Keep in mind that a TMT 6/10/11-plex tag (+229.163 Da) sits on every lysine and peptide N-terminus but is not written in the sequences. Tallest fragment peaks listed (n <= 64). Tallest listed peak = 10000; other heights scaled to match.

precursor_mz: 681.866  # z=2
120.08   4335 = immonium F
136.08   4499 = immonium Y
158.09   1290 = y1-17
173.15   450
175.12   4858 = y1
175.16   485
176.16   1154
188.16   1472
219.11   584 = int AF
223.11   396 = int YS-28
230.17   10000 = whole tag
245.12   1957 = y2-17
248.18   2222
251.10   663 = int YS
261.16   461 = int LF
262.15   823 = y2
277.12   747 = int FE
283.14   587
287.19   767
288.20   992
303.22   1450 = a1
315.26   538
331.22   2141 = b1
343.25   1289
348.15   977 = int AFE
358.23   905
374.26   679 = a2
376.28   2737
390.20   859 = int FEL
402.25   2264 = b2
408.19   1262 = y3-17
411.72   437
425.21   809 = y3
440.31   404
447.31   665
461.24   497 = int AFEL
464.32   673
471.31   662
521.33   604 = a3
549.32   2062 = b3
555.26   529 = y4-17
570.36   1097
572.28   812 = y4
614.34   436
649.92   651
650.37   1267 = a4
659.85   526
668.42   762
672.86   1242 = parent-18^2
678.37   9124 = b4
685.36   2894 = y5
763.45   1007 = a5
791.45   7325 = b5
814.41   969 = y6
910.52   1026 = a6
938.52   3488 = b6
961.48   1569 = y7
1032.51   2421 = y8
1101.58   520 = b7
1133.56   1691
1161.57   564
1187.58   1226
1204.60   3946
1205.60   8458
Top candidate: TAFELFYSR
Est. probability: 99%
Modifications: only the fixed ones; Monoisotopic mass: 1361.7182 Da; Matched intensity: 69%; Bond coverage: 8 of 8; Source protein: Lysosomal thioesterase PPT2 homolog (Ppt2, Q9VKH6); Measured neutral mass: 1361.717 Da

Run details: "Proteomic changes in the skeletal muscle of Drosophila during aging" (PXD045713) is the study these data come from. Sample species: Drosophila melanogaster. Experimental condition: run type: fraction series; strain: w1118; material: thorax (skeletal muscle), male; mixed conditions: age 1 week and 8 weeks; fraction: 8. Protein digestion was performed with trypsin. Acquisition: HCD on Orbitrap Fusion.